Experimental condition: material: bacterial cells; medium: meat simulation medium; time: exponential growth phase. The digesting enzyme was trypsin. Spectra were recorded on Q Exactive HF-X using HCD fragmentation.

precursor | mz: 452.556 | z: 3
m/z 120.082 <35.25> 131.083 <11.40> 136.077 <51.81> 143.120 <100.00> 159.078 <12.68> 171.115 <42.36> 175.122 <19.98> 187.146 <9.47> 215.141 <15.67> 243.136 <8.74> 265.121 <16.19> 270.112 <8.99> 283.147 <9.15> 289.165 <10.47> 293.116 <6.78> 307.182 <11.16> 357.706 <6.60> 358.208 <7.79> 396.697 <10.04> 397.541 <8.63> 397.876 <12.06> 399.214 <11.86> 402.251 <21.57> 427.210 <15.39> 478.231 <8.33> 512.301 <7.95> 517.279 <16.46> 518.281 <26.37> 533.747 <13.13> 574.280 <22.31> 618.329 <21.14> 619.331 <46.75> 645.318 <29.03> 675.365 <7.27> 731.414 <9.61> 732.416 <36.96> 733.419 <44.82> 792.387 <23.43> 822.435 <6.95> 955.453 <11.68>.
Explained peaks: 175.122 is y1 | 427.210 is y3 | 574.280 is y4 | 645.318 is y5 | 792.387 is y6 | 396.697 is y6²⁺ | 955.453 is y7 | 478.231 is y7²⁺ | 159.078 is b2 | 533.747 is y8-H2O²⁺ | 131.083 is a2 | 120.082 is imm(F) | 136.077 is imm(Y)
Hits:
* TGIEYFAFHDR (confidence 0.99)
Modifications: none
Chemical formula: C63H86N16O18
Theoretical neutral mass: 1354.6306 Da
Intensity explained: 33%
Cleavages seen: 7 of 10
Species: Leuconostoc gelidum
Stretches of unproven order: T1-G2, I3-E4, H9-D10
Probably mixed in: GILTDLGGR (2+, m/z 451.26): 171.115 is b2 | 289.165 is y3 | 402.251 is y4 | 517.279 is y5 | 618.329 is y6 | 731.414 is y7